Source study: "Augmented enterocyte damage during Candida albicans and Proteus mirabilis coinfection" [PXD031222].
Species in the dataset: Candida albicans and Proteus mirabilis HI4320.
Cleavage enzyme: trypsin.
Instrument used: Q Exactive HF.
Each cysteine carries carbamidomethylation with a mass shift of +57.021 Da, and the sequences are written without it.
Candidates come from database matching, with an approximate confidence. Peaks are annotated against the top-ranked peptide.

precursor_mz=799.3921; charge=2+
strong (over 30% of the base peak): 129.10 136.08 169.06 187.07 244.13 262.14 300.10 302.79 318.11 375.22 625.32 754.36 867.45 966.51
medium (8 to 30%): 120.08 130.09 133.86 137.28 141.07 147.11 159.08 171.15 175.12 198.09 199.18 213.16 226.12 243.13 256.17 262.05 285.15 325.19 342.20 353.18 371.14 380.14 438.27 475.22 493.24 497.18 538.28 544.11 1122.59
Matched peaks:
| m/z | ion |
|---|---|
| 147.11 | y1 |
| 262.14 | y2 |
| 375.22 | y3 |
| 538.28 | y4 |
| 625.32 | y5 |
| 754.36 | y6 |
| 867.45 | y7 |
| 966.51 | y8 |
| 1122.59 | y10 |
| 187.07 | b2 |
| 318.11 | b3 |
| 129.10 | y1-H2O |
| 130.09 | y1-NH3 |
| 244.13 | y2-H2O |
| 169.06 | b2-H2O |
| 300.10 | b3-H2O |
| 371.14 | b4-H2O |
| 159.08 | a2 |
| 213.16 | internal VI |
| 243.13 | internal IE |
| 256.17 | internal GVV |
| 342.20 | internal VIE |
| 380.14 | internal ESY |
| 136.08 | immonium Y |
First choice: EGMASGVVIESYLDK
Match probability: 0.99
Mods: none
Calculated monoisotopic mass: 1596.7705 Da
Precursor error: -0.5 ppm
Share of listed intensity explained: 73%
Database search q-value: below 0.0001
Source protein: Translation initiation factor IF-2 (infB, B4F2B9)
Observed mass: 1596.770 Da